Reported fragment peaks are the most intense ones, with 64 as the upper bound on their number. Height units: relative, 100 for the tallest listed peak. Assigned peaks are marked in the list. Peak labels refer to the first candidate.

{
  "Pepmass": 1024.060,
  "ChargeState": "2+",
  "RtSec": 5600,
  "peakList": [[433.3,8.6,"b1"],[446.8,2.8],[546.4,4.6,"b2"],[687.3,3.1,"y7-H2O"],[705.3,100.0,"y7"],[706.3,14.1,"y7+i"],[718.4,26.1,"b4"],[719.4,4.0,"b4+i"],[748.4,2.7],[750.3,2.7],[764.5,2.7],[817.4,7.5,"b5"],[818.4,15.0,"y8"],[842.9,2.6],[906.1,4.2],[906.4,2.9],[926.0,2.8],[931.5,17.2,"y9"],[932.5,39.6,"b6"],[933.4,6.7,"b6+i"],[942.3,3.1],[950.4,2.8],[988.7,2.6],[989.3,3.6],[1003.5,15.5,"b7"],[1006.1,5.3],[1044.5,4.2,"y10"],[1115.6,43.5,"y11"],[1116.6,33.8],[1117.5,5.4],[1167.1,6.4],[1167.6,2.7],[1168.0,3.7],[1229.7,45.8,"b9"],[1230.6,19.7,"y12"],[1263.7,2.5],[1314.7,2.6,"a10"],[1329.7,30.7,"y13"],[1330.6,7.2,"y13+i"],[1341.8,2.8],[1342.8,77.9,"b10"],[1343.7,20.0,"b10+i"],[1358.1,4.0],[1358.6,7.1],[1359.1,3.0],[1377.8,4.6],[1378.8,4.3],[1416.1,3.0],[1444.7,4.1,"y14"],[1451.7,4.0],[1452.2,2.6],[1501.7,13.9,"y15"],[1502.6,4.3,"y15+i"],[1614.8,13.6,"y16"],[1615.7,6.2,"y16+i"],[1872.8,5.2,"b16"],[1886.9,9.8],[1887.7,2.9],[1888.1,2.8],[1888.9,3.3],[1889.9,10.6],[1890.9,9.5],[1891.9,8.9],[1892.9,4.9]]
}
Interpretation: (tmtpro)-QLGDVDAILIPGGFGDR
Assignment confidence: 0.99
Close rivals: n/a
Modified residues: a TMTpro tag on the N-terminus; Elemental formula: C85[13C]7H148N22[15N]2O28; Bond coverage: 11 of 16; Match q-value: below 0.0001; Neutral mass: 2046.105 Da; Order not fixed by the main ion series: P11-D16

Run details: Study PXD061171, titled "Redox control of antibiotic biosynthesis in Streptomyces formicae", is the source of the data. The specimen is from Streptomyces formicae. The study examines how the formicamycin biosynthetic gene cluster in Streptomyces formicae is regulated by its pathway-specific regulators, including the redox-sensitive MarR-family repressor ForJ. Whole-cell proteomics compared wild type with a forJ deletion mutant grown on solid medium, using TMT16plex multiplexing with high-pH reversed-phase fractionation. Sample details: material: whole-cell biomass; medium: SFM agar; time: 5 days growth. Proteolytic enzyme: trypsin. The peptide ions were fragmented by CID; the mass spectrometer was Orbitrap Eclipse. Low-resolution MS/MS; allow 0.5 m/z on fragment masses.